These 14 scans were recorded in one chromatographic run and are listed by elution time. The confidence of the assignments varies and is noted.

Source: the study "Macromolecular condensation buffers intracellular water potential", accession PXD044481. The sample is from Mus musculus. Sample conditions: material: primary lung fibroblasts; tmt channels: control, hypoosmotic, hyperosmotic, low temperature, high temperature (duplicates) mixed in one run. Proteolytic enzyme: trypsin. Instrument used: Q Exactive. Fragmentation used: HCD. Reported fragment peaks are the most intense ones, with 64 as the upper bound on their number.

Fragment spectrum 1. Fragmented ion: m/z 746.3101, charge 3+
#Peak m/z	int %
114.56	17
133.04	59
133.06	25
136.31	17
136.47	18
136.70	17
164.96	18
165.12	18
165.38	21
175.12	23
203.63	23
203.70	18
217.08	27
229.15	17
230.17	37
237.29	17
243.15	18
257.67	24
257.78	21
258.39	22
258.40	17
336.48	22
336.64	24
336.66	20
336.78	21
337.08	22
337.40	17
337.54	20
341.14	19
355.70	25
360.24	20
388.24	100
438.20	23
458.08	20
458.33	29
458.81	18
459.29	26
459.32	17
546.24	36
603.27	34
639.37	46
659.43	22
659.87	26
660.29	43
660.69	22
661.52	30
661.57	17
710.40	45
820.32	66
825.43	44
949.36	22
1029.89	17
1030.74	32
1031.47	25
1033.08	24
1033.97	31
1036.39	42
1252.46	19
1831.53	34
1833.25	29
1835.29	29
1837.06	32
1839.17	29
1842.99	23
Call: [TMT6plex]-GTPPGADC[Carbamidomethyl]SESEC[Carbamidomethyl]GGPNC[Carbamidomethyl]R (firm)
Organism: Mus musculus | Measured neutral mass: 2235.908 Da
Fragment annotation:
388.24  b2
820.32  y7
133.04  imm(C(cam))
639.37  b5
710.40  b6
825.43  b7
660.29  y6
1036.39  y9
230.17  intact tag
546.24  y4
603.27  y5
175.12  y1
438.20  int PPGAD
949.36  y8
360.24  a2
1252.46  y11
341.14  int PGAD

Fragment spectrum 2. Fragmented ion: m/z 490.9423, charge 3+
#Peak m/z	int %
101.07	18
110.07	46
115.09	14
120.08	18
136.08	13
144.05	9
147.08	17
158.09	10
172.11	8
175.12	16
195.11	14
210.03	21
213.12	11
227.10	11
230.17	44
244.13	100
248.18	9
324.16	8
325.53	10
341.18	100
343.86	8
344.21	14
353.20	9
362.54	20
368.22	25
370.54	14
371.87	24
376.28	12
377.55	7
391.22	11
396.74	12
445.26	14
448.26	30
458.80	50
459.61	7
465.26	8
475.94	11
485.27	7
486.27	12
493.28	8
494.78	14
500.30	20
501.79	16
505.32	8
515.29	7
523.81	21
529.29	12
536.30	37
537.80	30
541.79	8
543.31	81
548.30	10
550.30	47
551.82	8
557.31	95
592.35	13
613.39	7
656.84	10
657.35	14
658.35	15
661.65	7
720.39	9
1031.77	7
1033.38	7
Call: [TMT6plex]-GGFGR[Dimethyl]GRGQPPQ (tentative); or [TMT6plex]-GGFGRGR[Dimethyl]GQPPQ (tentative)
These differ only in where the modification sits.
Organism: Mus musculus | Measured neutral mass: 1469.805 Da
Fragment annotation (top candidate):
341.18  y3
244.13  y2
557.31  b9-NH3++
230.17  intact tag
101.07  imm(Q)
120.08  imm(F)
147.08  y1
501.79  b8++
344.21  b2
227.10  y2-NH3
548.30  b4
493.28  b8-NH3++
324.16  y3-NH3
485.27  precursor-NH3+++

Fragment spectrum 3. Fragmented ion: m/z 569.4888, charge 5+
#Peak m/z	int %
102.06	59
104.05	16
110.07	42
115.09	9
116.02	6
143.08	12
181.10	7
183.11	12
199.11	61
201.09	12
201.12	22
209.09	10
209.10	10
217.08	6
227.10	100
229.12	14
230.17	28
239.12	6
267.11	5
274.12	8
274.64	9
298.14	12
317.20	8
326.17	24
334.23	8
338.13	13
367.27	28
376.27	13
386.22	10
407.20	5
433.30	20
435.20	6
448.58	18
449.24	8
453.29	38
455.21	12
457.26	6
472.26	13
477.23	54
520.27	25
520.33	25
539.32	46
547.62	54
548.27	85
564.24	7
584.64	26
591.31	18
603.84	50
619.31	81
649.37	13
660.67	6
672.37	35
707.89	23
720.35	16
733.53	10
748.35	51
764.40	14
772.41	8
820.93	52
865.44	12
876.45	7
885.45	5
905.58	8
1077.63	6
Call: [TMT6plex]-SC[Carbamidomethyl]AAEPEVEPEAHEGDGDK[TMT6plex]K[TMT6plex] via the M+1 peak (firm)
Organism: Mus musculus | Measured neutral mass: 2842.408 Da (M+1 peak)
Fragment annotation:
227.10  int EP
548.27  b3
619.31  b4
199.11  int EP-CO
102.06  imm(E)
477.23  b2
547.62  y11+++
820.93  y11++
748.35  b5
603.84  y7++
539.32  y6++
110.07  imm(H)
453.29  y4++
672.37  y8++
230.17  intact tag
367.27  y2++
520.27  a3
326.17  int PEV
707.89  y9++
201.12  int EV-CO
591.31  a4
448.58  y8+++
720.35  a5
229.12  int EV
376.27  y1
472.26  y9+++
143.08  int AA
455.21  int EPEV
201.09  int AE
298.14  int AEP
209.09  int EP-H2O
733.53  y2
209.10  int AH
115.09  int AA-CO
317.20  b1
772.41  y10++
905.58  y4
449.24  a2
564.24  int PEAHE
876.45  y12-H2O++
435.20  int PEAH
1077.63  y6
885.45  y12++
267.11  int HE

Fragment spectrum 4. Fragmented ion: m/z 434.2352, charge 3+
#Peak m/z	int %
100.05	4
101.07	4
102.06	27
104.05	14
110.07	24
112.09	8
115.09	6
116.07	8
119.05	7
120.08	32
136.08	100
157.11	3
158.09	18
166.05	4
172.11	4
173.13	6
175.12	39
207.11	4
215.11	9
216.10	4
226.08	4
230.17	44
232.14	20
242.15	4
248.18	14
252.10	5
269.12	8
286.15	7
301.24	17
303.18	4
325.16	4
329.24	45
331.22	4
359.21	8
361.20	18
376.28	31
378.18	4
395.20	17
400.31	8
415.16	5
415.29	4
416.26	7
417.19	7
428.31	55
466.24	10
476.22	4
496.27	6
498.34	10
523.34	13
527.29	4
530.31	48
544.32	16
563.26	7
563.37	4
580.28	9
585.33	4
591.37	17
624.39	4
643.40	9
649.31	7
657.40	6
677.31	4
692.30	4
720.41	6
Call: [TMT6plex]-VVYENAYGR via the M+1 peak (firm)
Organism: Mus musculus | Measured neutral mass: 1299.684 Da (M+1 peak)
Fragment annotation:
136.08  imm(Y)
428.31  b2
329.24  b1
230.17  intact tag
175.12  y1
102.06  imm(E)
232.14  y2
158.09  y1-NH3
395.20  y3
591.37  b3
301.24  a1
466.24  y4
215.11  y2-NH3
580.28  y5
400.31  a2
112.09  imm(R-NH3)
563.26  y5-NH3
720.41  b4
563.37  a3
378.18  y3-NH3
692.30  y6-NH3
157.11  y1-H2O

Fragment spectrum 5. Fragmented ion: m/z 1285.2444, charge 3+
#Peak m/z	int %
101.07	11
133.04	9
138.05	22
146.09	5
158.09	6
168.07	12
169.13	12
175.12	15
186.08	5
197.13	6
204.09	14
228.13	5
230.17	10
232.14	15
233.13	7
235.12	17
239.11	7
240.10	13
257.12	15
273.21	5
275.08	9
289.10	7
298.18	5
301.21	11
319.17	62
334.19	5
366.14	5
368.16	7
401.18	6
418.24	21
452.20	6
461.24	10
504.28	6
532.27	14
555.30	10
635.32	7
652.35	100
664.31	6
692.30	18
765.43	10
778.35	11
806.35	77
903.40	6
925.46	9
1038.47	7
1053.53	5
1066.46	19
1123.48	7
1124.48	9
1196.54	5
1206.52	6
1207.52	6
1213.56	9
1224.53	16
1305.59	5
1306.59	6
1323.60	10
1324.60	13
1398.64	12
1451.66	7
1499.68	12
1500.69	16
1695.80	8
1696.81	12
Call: [TMT6plex]-AC[Carbamidomethyl]AC[Carbamidomethyl]NPYGTVQQQSSC[Carbamidomethyl]NPVTGQC[Carbamidomethyl]QC[Carbamidomethyl]LPHVSGR via the M+3 peak (good)
Organism: Mus musculus | Measured neutral mass: 3852.711 Da (M+3 peak)
Fragment annotation:
652.35  y6
806.35  b5
319.17  y3
418.24  y4
1066.46  b7
692.30  b4
235.12  int PH
1224.53  b9
1500.69  y13 isotope
232.14  y2
257.12  int QQ
175.12  y1
532.27  b3
1324.60  b10 isotope
1696.81  y15 isotope
1398.64  y12
169.13  int PV-CO
1499.68  y13
301.21  b1
778.35  a5
101.07  imm(Q)
230.17  intact tag
555.30  y5
1323.60  b10
461.24  b2
765.43  y7
275.08  int C[Carbamidomethyl]N
133.04  imm(C(cam))
1213.56  y10
925.46  y8
1124.48  b8 isotope
1695.80  y15
1123.48  b8
289.10  int QC[Carbamidomethyl]
1451.66  b11
635.32  y6-NH3
1038.47  a7
903.40  b6
504.28  a3
197.13  int PV
1207.52  b9-H2O isotope
158.09  y1-NH3
1206.52  b9-H2O
664.31  a4
1306.59  b10-H2O isotope
1196.54  a9
1053.53  y9
273.21  a1
334.19  int PHV
1305.59  b10-H2O
298.18  int PVT
228.13  int VQ

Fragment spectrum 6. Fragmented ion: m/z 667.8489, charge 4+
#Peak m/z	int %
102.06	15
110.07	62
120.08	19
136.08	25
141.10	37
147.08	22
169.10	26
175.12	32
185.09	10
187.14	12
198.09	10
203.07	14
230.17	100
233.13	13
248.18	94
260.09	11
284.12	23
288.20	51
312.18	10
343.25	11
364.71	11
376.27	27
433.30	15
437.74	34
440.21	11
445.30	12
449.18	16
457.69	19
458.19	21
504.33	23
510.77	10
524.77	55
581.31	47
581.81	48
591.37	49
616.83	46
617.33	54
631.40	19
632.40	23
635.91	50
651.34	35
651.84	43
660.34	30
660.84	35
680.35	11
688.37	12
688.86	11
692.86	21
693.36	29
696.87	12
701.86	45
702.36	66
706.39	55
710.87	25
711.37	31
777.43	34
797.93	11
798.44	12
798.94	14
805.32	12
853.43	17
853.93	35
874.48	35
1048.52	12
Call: [TMT6plex]-DRPSFSEIASTLGDSPADSK[TMT6plex]Q via the M+2 peak (firm)
Organism: Mus musculus | Measured neutral mass: 2667.366 Da (M+2 peak)
Fragment annotation:
230.17  intact tag
702.36  b11-H2O++ isotope
524.77  b7++
706.39  y4
617.33  b9++ isotope
591.37  y3
581.81  b8++ isotope
581.31  b8++
616.83  b9++
701.86  b11-H2O++
651.84  b10-H2O++ isotope
651.34  b10-H2O++
874.48  y6
853.93  b14++ isotope
660.84  b10++ isotope
777.43  y5
437.74  y6++
711.37  b11++ isotope
660.34  b10++
710.87  b11++
504.33  y2
284.12  int PAD
147.08  y1
120.08  imm(F)
853.43  b14++
102.06  imm(E)
1048.52  b7
260.09  int GDS

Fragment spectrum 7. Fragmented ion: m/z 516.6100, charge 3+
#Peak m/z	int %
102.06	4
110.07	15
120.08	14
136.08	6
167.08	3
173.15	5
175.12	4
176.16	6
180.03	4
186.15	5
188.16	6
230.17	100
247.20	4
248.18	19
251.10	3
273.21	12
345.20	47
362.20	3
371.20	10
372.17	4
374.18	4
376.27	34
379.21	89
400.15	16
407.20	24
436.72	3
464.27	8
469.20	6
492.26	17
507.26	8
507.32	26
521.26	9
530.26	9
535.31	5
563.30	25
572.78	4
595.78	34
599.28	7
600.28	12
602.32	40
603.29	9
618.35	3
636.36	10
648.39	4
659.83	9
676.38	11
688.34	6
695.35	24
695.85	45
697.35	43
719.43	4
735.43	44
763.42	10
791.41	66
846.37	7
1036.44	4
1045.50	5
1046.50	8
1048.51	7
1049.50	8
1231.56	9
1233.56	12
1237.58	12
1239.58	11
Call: [TMT6plex]-DFALDVEMK[TMT6plex] plus a sodium ion in place of a proton (+21.982 Da), site not determined (good)
Organism: Mus musculus | Measured neutral mass: 1546.808 Da
Fragment annotation:
230.17  intact tag
379.21  y4++
791.41  b5
345.20  b1
602.32  y8++
376.27  y1
507.32  y2
563.30  b3
492.26  b2
120.08  imm(F)
676.38  b4
763.42  a5
464.27  a2
535.31  a3
648.39  a4
436.72  y5++

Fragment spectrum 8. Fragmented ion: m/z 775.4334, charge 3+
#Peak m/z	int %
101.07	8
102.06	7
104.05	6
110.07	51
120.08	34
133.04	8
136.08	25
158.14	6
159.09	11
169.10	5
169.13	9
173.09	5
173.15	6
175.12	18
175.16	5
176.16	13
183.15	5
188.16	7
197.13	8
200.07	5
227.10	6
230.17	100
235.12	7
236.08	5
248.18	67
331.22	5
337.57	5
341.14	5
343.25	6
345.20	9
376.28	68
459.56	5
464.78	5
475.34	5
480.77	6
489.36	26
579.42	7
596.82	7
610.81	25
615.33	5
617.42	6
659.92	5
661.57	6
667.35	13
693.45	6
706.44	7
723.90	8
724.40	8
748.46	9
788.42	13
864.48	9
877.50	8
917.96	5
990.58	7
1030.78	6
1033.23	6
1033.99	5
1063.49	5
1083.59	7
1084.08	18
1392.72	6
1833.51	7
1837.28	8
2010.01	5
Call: [TMT6plex]-DEEK[TMT6plex]MEILEMQLK[TMT6plex] via the M+1 peak (firm)
Organism: Mus musculus | Measured neutral mass: 2323.278 Da (M+1 peak)
Fragment annotation:
230.17  intact tag
376.28  y1
489.36  y2
610.81  b6++
667.35  b7++
788.42  b9++
748.46  y4
345.20  b1
724.40  b8++ isotope
877.50  y5
101.07  imm(Q)
723.90  b8++
102.06  imm(E)
990.58  y6
617.42  y3
480.77  b4++
104.05  imm(M)
917.96  b11++

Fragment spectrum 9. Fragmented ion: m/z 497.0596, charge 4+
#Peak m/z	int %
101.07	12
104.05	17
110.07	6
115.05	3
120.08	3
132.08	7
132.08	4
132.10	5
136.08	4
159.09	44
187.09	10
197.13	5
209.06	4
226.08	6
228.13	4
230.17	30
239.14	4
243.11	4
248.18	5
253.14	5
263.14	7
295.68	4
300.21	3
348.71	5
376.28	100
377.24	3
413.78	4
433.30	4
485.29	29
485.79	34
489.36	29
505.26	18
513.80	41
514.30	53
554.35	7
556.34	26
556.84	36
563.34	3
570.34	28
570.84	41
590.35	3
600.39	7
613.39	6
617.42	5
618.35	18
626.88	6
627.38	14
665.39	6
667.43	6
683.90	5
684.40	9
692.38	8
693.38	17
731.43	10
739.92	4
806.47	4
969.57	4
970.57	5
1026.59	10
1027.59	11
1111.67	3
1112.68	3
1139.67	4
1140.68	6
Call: [TMT6plex]-LRQNLDGLLNQLK[TMT6plex] via the M+2 peak (firm)
Organism: Mus musculus | Measured neutral mass: 1984.209 Da (M+2 peak)
Fragment annotation:
376.28  y1
514.30  b7++ isotope
513.80  b7++
570.84  b8++ isotope
556.84  y8-H2O++ isotope
485.79  b6++ isotope
230.17  intact tag
485.29  b6++
489.36  y2
570.34  b8++
556.34  y8-H2O++
627.38  b9++ isotope
101.07  imm(Q)
1027.59  b7 isotope
1026.59  b7
684.40  b10++ isotope
600.39  y3-NH3
626.88  b9++
1140.68  b8 isotope
683.90  b10++
970.57  b6 isotope
617.42  y3
1139.67  b8
969.57  b6
1112.68  y8-H2O isotope
1111.67  y8-H2O

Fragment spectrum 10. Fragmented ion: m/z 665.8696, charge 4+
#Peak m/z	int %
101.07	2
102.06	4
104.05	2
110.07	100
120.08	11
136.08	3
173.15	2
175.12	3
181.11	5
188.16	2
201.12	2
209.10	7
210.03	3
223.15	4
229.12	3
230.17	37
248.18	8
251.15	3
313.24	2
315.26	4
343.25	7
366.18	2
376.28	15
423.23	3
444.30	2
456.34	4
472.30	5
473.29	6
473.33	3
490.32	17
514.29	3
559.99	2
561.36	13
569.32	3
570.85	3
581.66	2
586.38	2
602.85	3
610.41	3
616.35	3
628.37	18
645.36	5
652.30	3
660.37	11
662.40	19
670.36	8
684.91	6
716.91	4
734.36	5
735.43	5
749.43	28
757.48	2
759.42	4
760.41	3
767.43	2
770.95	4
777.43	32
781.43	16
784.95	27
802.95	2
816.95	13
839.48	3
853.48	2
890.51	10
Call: [TMT6plex]-LEM[Oxidation]DLK[TMT6plex]DLEAHIDTANK[TMT6plex] via the M+1 peak (firm)
Organism: Mus musculus | Measured neutral mass: 2659.449 Da (M+1 peak)
Fragment annotation:
110.07  imm(H)
230.17  intact tag
777.43  y5
662.40  y4
490.32  y2
781.43  b9++
376.28  y1
561.36  y3
816.95  b10++
660.37  b7++
890.51  y6
670.36  b4-CH4SO
343.25  b1
209.10  int AH
473.29  y2-NH3
181.11  int AH-CO
472.30  b2
734.36  b4
223.15  int HI-CO
716.91  b8++
315.26  a1
759.42  y5-H2O
102.06  imm(E)
251.15  int HI
229.12  int DL
760.41  y5-NH3
514.29  y7++
602.85  b6++
104.05  imm(M)
201.12  int DL-CO
366.18  int HID
444.30  a2
586.38  int DLK[TMT6plex]

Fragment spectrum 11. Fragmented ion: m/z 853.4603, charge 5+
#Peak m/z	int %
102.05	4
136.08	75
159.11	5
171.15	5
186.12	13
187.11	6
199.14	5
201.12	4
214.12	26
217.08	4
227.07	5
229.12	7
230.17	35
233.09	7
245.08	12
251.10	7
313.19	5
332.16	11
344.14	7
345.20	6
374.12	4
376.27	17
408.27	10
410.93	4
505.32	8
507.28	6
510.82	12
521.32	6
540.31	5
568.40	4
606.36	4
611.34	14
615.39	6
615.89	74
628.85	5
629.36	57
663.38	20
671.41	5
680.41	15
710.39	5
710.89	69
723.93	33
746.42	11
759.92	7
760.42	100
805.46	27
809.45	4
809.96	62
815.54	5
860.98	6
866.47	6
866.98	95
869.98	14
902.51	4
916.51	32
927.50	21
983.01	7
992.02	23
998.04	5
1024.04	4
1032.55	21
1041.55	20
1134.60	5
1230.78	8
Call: [TMT6plex]-DLK[TMT6plex]PETDYVVNVYSVVEDEYSEPLK[TMT6plex]GTEK[TMT6plex] via the M+1 peak (firm)
Organism: Mus musculus | Measured neutral mass: 4262.265 Da (M+1 peak)
Fragment annotation:
760.42  b9++
866.98  b11++
136.08  imm(Y)
615.89  y7++
710.89  b8++
809.96  b10++
629.36  b7++
230.17  intact tag
723.93  y9++
916.51  b12++
805.46  y10++
214.12  int VN
992.02  y13++
927.50  y12++
1032.55  b14-H2O++
1041.55  b14++
663.38  y4
376.27  y1
680.41  y8++
869.98  y11++
186.12  int VN-CO
245.08  int ED
510.82  y5++
408.27  b3++
1230.78  y7
505.32  y2
229.12  int VE
233.09  int YS-H2O
983.01  y13-H2O++
344.14  int VED
251.10  int YS
345.20  b1
860.98  y11-H2O++
187.11  int SV
521.32  b5++
815.54  b3
171.15  int VV-CO
998.04  b13++
671.41  y8-H2O++
159.11  int SV-CO
199.14  int VV
313.19  int VVN
227.07  int ED-H2O
1134.60  y16++
102.05  imm(E)
374.12  int EDE
201.12  int VE-CO
410.93  y7+++
568.40  int LK[TMT6plex]P
606.36  y3
217.08  int TD

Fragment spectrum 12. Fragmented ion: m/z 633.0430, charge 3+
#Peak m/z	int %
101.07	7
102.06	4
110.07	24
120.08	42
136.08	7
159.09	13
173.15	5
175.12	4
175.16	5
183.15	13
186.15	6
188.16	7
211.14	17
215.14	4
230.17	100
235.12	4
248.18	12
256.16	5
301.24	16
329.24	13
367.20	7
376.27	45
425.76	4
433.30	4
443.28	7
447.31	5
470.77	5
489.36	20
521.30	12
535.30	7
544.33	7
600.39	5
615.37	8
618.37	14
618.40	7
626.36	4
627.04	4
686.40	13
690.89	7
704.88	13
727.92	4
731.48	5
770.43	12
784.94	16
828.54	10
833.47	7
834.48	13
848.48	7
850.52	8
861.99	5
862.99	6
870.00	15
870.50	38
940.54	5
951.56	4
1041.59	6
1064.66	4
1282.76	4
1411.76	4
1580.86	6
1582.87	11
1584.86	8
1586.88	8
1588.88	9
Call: unassigned
Measured neutral mass: 1896.107 Da

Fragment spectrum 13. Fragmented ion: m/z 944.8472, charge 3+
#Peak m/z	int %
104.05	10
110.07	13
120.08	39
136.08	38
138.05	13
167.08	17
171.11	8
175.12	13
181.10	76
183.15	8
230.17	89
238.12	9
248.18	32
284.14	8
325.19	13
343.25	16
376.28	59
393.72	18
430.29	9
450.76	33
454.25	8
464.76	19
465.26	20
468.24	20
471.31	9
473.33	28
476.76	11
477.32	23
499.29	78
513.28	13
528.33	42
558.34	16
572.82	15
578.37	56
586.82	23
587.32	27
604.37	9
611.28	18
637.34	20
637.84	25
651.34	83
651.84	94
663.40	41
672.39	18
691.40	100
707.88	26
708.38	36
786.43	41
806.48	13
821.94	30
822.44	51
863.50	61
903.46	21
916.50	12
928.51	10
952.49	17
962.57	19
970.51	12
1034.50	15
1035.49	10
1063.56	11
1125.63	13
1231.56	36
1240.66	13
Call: [TMT6plex]-SQLTEQFP[Oxidation]GIEPWLNQIMPK[TMT6plex] via the M+2 peak (speculative)
Measured neutral mass: 2831.520 Da (M+2 peak)
Fragment annotation:
230.17  intact tag
376.28  y1
120.08  imm(F)
473.33  y2
558.34  b3
916.50  b6
1063.56  b7
104.05  imm(M)
604.37  y3

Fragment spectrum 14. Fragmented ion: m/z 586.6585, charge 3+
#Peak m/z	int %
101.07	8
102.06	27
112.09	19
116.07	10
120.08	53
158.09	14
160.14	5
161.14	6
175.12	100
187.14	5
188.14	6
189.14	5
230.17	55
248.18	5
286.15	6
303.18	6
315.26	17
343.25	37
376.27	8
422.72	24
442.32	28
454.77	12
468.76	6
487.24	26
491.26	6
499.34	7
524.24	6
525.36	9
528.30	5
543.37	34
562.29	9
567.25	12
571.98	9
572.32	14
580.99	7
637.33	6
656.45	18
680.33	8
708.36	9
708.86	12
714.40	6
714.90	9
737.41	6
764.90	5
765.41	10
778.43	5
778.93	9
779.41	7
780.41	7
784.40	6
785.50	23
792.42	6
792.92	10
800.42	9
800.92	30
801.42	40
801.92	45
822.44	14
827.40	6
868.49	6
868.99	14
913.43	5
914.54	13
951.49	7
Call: [TMT6plex]-LVTLEEFLASTQR + a sodium ion in place of a proton (+21.982 Da) (site open) (good)
Organism: Mus musculus | Measured neutral mass: 1756.954 Da
Fragment annotation:
175.12  y1
230.17  intact tag
120.08  imm(F)
343.25  b1
543.37  b3
442.32  b2
102.06  imm(E)
487.24  y8++
785.50  b5
112.09  imm(R-NH3)
656.45  b4
315.26  a1
822.44  y7
158.09  y1-NH3
708.86  y12++ isotope
525.36  b3-H2O
562.29  y5
708.36  y12++
101.07  imm(Q)
303.18  y2
491.26  y4
286.15  y2-NH3